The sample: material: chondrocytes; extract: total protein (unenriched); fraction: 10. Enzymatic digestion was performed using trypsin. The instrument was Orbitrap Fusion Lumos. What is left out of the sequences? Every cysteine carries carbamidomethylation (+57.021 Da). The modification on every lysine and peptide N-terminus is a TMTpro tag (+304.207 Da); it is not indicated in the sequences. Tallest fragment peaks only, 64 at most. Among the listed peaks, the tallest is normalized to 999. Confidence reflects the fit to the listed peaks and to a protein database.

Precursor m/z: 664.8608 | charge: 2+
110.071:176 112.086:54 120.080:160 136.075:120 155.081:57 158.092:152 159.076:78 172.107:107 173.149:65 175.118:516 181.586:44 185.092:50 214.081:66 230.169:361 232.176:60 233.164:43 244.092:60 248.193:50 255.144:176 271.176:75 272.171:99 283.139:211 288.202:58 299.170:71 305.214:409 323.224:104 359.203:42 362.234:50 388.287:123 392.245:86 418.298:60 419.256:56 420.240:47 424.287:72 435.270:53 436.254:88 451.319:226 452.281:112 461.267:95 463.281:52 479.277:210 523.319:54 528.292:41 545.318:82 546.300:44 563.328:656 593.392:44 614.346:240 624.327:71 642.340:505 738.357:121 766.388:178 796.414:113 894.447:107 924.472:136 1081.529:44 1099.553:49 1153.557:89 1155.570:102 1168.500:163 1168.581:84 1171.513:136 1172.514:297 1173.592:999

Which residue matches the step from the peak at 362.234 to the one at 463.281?
A residue mass of 101.048, that of threonine (T), matches the observed gap of 101.047.

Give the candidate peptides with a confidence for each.
* GTTSDQFLR (almost certain)

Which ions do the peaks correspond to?
112.086 [imm. R-NH3] | 120.080 [imm. F] | 158.092 [y1-NH3] | 175.118 [y1] | 271.176 [y2-NH3] | 288.202 [y2] | 305.214 [intact tag] | 362.234 [b1] | 435.270 [y3] | 463.281 [b2] | 545.318 [y4-H2O] | 546.300 [y4-NH3] | 563.328 [y4] | 766.388 [b5] | 894.447 [b6]